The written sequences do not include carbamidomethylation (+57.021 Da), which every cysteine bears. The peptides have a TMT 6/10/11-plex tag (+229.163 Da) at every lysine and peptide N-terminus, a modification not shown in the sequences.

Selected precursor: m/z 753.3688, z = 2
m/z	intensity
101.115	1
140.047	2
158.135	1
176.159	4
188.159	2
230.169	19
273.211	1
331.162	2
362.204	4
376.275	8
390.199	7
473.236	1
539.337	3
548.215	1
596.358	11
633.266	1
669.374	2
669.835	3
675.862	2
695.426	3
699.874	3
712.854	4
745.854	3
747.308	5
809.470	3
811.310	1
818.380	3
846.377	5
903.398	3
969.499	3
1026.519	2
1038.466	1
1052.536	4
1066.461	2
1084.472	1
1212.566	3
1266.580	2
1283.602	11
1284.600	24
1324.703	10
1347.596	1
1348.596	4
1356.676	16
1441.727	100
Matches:
- CM(ox)CNVGYK | very likely, 90%
Modifications: oxidation on M2
Elemental formula: C57[13C]8H106N14[15N]2O18S3
Monoisotopic mass: 1504.7242 Da
Error: -0.8 ppm
Explained intensity: 28%
Backbone bonds with an ion: 7 of 7
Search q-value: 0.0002
Source protein: Uncharacterized protein (NEMVEDRAFT_v1g212, A7SBZ1)
Species: Nematostella vectensis
Ions assigned: {"230.169": "cleaved tag", "362.204": "a1", "376.275": "y1", "390.199": "b1", "473.236": "b2-CH4SO", "539.337": "y2", "596.358": "y3", "633.266": "b3-CH4SO", "695.426": "y4", "747.308": "b4-CH4SO", "809.470": "y5", "811.310": "b4", "846.377": "b5-CH4SO", "903.398": "b6-CH4SO", "969.499": "y6", "1052.536": "y7-CH4SO", "1066.461": "b7-CH4SO"}

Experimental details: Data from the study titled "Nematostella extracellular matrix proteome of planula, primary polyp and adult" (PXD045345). This sample is of Nematostella vectensis origin. Sample details: material: decellularized mesoglea (extracellular matrix). Digestion was done with trypsin. Mass spectrometer used: Q Exactive.